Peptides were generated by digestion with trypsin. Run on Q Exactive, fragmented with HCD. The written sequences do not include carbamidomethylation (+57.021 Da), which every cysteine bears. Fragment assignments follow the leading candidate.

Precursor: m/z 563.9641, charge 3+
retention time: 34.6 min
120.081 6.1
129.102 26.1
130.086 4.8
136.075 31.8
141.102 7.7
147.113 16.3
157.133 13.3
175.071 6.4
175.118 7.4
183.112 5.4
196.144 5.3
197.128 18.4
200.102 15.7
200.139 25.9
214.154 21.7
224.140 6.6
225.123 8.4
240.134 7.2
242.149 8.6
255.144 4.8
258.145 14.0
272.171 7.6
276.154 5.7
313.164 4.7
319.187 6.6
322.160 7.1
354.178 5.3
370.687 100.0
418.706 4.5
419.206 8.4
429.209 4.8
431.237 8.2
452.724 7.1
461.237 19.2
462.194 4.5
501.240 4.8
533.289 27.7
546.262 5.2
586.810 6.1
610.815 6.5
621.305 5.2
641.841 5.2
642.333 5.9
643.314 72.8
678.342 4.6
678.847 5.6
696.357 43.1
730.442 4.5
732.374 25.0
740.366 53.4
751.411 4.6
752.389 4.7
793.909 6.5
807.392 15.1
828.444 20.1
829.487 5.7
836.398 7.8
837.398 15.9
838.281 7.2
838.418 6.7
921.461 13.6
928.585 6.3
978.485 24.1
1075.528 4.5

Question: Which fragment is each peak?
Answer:
  129.10 y1-H2O
  130.09 y1-NH3
  136.08 Imm-Y
  147.11 y1
  214.15 a2
  224.14 b2-H2O
  225.12 b2-NH3
  242.15 b2
  258.15 y2-H2O
  276.15 y2
  429.21 internal EK[+114.0429]G
  452.72 y8-NH3++
  461.24 y8++
  533.29 y5
  610.82 y10++
  678.34 y6-H2O
  696.36 y6
  751.41 b6-H2O
  752.39 b6-NH3
  807.39 y7-NH3
  921.46 y8
  978.49 y9

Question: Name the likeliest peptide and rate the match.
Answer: QLVEK[+114.0429]GPQYGTVEK
Chance of being right: 0.99